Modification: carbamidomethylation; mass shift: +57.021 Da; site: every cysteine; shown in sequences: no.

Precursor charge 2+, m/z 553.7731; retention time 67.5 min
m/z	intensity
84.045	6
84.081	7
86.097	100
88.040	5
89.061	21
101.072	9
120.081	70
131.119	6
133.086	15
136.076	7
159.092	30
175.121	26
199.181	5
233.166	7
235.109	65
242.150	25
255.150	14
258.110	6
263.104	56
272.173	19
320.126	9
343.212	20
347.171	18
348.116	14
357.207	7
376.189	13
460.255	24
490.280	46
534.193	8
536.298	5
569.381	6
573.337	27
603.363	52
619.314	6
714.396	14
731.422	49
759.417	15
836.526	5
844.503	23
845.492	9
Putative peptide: (fo)-GDFWLLGDR (80%)
Neutral mass: 1105.532 Da
Peak assignments: {"imm(L/I)": 86.10, "imm(D)": 88.04, "imm(F)": 120.08, "imm(W)": 159.09, "y1": 175.12, "a3": 320.13, "y3": 347.17, "b3": 348.12, "y4": 460.26, "b4": 534.19, "y5": 573.34, "y6": 759.42}

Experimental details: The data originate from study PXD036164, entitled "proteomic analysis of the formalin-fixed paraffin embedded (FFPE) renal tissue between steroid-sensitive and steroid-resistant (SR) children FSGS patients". Source organism: Homo sapiens. Conditions of this sample: material: kidney biopsy, formalin-fixed paraffin-embedded; clinical group: focal segmental glomerulosclerosis (children). Enzymatic digestion was performed using trypsin. Acquisition: HCD on Q Exactive HF.